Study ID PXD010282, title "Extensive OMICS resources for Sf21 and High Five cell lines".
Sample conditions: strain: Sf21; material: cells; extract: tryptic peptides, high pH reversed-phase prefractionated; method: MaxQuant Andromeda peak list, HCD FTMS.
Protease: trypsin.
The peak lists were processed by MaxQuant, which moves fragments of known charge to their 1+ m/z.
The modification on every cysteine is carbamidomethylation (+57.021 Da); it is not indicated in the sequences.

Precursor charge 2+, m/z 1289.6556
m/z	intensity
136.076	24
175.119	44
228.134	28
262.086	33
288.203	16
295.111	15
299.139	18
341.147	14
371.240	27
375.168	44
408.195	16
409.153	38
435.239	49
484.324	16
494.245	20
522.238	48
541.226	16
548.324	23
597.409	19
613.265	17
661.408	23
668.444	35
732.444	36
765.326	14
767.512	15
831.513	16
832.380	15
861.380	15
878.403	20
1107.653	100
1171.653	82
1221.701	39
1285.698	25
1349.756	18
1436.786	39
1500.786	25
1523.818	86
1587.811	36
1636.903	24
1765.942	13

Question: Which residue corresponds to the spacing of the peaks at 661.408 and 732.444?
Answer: Gap: 71.036 | Match: alanine (A) | Residue mass: 71.037

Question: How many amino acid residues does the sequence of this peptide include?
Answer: Length: 22 residues.

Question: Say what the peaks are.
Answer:
y1 175.12
y2 288.20
y3 435.24
y4 548.32
y5 661.41
y6 732.44
y7 831.51
y10 1171.65
y11 1285.70
y13 1500.79
y14 1587.81
b2 228.13
b3 375.17
b4 522.24
b7 878.40
y3-CH4SO 371.24
y4-CH4SO 484.32
y5-CH4SO 597.41
y6-CH4SO 668.44
y7-CH4SO 767.51
y10-CH4SO 1107.65
y11-CH4SO 1221.70
y12-CH4SO 1349.76
y13-CH4SO 1436.79
y14-CH4SO 1523.82
y15-CH4SO 1636.90
y16-CH4SO 1765.94
b7-NH3 861.38
a4 494.25
int. NM[Oxidation] 262.09
int. M[Oxidation]F 295.11
int. PNE 341.15
int. M[Oxidation]FL 408.20
int. NM[Oxidation]F 409.15

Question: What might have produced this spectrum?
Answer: INM[Oxidation]FLNELSSQNPNEVALIM[Oxidation]LR
How sure: 0.99
Alternatives: none close

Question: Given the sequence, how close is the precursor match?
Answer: Theory gives m/z 1289.6538; the error is then +1.4 ppm.